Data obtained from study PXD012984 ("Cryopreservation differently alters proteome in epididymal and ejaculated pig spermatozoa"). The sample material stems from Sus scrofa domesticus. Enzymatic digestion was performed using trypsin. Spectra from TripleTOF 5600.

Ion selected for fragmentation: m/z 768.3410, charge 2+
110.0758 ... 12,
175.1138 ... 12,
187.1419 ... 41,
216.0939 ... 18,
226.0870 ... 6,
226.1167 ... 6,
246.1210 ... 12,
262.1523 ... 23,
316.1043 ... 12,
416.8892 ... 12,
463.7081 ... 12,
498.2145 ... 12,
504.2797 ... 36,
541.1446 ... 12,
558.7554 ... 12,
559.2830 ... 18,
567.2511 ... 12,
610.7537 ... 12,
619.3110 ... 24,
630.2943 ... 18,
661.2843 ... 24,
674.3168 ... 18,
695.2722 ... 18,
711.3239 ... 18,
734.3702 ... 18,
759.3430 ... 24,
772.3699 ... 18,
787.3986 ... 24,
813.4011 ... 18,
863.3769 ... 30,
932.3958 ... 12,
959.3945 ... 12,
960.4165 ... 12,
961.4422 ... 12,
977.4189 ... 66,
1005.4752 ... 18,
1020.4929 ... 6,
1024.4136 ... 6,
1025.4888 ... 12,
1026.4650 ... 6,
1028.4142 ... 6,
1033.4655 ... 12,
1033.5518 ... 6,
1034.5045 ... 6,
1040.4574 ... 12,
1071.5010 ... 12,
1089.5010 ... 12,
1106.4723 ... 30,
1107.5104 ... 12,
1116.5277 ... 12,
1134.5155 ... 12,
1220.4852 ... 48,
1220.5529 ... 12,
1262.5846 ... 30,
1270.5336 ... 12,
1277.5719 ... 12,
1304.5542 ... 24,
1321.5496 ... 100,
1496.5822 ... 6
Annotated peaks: [(262.1523, "y2"), (504.2797, "y4"), (619.3110, "y5"), (863.3769, "y7"), (977.4189, "y8"), (1106.4723, "y9"), (1220.4852, "y10"), (610.7537, "y10^2"), (1321.5496, "y11"), (661.2843, "y11^2"), (559.2830, "b5"), (959.3945, "y8-H2O"), (187.1419, "a2"), (759.3430, "prec-H2O^2")]
Candidate sequences:
  TITNENEDDLESR [confident, 99%]
Chemical formula: C60H98N18O29 | Calculated mass: 1534.6747 Da | Precursor mass error: -4.7 ppm | Matched intensity: 46% | Observed mass: 1534.667 Da